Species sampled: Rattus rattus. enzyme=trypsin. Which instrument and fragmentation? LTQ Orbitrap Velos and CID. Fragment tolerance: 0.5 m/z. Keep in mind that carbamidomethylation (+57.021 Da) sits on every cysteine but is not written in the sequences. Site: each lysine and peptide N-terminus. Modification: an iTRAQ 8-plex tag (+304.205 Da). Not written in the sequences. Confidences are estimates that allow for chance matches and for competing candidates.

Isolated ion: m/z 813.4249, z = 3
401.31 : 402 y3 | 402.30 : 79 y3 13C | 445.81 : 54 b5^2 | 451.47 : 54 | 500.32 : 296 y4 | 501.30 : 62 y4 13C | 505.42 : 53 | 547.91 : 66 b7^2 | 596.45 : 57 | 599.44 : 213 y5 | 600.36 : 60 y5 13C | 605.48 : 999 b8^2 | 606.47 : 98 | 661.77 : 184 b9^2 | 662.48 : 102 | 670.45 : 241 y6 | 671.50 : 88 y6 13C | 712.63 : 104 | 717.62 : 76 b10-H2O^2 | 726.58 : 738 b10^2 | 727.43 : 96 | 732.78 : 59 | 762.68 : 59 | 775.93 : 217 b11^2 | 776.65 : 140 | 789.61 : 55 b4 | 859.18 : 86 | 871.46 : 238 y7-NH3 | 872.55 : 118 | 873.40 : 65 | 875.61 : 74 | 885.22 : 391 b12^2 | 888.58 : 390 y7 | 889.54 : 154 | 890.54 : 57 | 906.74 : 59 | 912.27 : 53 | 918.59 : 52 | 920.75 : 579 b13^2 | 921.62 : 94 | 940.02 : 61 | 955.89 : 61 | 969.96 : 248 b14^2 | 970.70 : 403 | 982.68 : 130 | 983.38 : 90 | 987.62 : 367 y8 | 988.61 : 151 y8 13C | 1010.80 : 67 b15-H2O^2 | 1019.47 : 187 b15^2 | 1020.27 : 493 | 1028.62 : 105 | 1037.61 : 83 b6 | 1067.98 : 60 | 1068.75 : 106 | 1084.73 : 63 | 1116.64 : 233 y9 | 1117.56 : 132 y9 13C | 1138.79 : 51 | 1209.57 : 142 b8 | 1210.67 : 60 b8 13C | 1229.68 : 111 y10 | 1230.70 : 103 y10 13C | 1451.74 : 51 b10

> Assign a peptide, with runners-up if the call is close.
RAEQTFGDLEVW[+31.9898]AVVPER
Match probability: 90%

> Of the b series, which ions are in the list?
b4, b5, b6, b7, b8, b9, b10, b11, b12, b13, b14 and b15.

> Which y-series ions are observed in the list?
y3, y4, y5, y6, y7, y8, y9 and y10.